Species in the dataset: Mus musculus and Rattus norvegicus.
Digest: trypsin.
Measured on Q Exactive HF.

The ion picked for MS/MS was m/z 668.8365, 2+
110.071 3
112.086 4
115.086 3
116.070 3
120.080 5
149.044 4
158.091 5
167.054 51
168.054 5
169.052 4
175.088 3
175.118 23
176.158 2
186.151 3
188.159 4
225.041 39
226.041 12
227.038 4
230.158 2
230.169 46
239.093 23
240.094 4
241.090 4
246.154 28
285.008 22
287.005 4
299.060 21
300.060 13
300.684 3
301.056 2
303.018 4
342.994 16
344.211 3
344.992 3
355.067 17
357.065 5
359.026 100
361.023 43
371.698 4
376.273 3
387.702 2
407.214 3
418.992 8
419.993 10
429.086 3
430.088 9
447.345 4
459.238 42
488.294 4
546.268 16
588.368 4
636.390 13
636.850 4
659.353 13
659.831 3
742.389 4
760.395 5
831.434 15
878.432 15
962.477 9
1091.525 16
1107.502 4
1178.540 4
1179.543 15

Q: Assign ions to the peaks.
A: 230.169 cleaved tag, 459.238 b3, 246.154 y2, 175.118 y1, 1091.525 b9, 546.268 b4, 878.432 y8, 831.434 b7, 659.353 b5, 962.477 b8, 158.091 y1-NH3, 760.395 b6, 742.389 b6-H2O, 112.086 imm(R-NH3), 659.831 precursor-H2O++, 344.211 b2

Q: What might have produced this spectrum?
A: (+229.16)-GGDSITAMEAR
Est. probability: 99%

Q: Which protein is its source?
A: Neuropilin-2 (Nrp2, O35276, Rattus norvegicus), residues 508 to 518.